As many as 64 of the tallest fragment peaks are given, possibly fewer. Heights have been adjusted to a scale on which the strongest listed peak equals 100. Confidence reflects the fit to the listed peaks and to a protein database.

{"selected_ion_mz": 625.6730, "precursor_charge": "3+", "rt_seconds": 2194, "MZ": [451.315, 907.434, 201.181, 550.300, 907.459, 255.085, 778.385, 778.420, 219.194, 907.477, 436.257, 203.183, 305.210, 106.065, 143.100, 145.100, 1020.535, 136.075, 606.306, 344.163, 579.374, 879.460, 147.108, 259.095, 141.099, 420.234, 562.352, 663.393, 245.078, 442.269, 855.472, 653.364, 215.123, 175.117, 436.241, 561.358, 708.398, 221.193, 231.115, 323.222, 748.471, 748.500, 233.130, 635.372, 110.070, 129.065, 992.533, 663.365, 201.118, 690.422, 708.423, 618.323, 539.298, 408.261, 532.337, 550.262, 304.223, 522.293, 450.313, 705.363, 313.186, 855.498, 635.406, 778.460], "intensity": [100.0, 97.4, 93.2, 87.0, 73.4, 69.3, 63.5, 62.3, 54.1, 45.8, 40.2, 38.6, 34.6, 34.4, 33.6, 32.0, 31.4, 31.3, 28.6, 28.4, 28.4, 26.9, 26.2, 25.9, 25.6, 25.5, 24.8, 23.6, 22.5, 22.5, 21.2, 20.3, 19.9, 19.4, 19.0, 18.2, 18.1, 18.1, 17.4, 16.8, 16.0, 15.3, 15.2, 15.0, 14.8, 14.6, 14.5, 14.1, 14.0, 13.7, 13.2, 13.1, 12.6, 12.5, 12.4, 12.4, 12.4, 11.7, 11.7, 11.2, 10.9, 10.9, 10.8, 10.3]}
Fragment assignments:
451.315	y1 +K[+304.2054]
579.374	y2 +Q
708.423	y3 +E
855.498	y4 +F
663.365	y8++
436.257	b1 +[+304.2054]-M
550.300	b2 +N
663.393	b3 +L
778.420	b4 +D
907.459	b5 +E
1020.535	b6 +L
562.352	y2-NH3
690.422	y3-H2O
408.261	a1
522.293	a2
879.460	a5
First choice: [+304.2054]-MNLDELFEQK[+304.2054], 99%
Chemical formula: C69[13C]14H135N19[15N]2O25S | Theoretical neutral mass: 1874.0069 Da | Share of listed intensity explained: 31% | From protein: Band 7 domain-containing protein (Ahy_A05g023870, A0A445D4Q6) | Residues: 114-123 | Protein's organism: Arachis hypogaea | Observed mass: 1873.997 Da

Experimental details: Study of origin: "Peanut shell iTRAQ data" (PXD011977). The sample material stems from Arachis hypogaea. Protein digestion was performed with trypsin. Analysis was carried out on TripleTOF 5600.